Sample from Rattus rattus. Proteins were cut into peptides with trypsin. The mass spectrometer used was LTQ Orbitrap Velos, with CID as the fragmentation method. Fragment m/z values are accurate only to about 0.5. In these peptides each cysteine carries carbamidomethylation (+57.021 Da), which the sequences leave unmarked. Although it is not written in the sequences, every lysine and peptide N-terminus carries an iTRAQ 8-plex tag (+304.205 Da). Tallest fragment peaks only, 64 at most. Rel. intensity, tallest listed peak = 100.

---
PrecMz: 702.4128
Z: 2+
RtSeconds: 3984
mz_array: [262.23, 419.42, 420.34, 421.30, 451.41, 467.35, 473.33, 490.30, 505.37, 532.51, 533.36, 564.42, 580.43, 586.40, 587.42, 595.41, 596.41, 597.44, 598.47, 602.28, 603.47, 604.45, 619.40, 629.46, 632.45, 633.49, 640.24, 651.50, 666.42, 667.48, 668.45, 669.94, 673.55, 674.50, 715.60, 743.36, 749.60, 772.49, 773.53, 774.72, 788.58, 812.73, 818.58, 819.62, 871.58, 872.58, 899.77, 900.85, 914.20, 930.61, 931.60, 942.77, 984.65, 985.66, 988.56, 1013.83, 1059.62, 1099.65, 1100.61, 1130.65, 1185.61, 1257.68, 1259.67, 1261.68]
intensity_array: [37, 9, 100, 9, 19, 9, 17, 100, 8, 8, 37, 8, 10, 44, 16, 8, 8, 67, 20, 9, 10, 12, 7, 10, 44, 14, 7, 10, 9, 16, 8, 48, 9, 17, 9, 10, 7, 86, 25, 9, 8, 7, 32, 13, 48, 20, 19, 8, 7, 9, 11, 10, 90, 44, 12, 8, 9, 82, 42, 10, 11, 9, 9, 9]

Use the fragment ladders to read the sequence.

Taking the precursor at m/z 702.4128 with its charge of 2+, we get a neutral mass of 1402.811 Da.

We read the y series from the C-terminus, starting from water plus a proton (19.018):
y(n) 473.33: +454.31 = residues not identified by this step
y(n) 586.40: +113.07 = L/I
y(n) 715.60: +129.20 = E
y(n) 772.49: +56.89 = G
y(n) 871.58: +99.09 = V
y(n) 984.65: +113.07 = L/I
Difference between MH+ and the last y ion: 419.17 = D with the terminal +304.21

b series, reading in from the N-terminus, initial value a proton (1.007):
b1 420.34: +419.33 = D with the terminal +304.21
b2 533.36: +113.02 = L/I
b3 632.45: +99.09 = V
b(n) 818.58: +186.13 = a gap, perhaps W, or A + D, or E + G, or S + V
b(n) 931.60: +113.02 = L/I
b(n) 988.56: +56.96 = G
b(n) 1059.62: +71.06 = A
b(n) 1130.65: +71.03 = A
Step from the last b ion to MH+ less water: 255.16 = a gap, perhaps R + V

From these steps alone: DLVGELGAA<255.16>. Any L could be I.

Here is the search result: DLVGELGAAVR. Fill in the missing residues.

255.16: VR, 255.170 by calculation
Peptide mass: 1402.809 Da (calculated).

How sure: 0.99
Fragment matches: y5 473.33, y6 586.40, y7 715.60, y8 772.49, y9 871.58, y10 984.65, b1 420.34, b2 533.36, b3 632.45, b5 818.58, b6 931.60, b7 988.56, b8 1059.62, b9 1130.65, a2 505.37, a3 604.45, b1 isotope 421.30, y6 isotope 587.42, b3 isotope 633.49, y8 isotope 773.53, b5 isotope 819.62, y9 isotope 872.58, y10 isotope 985.66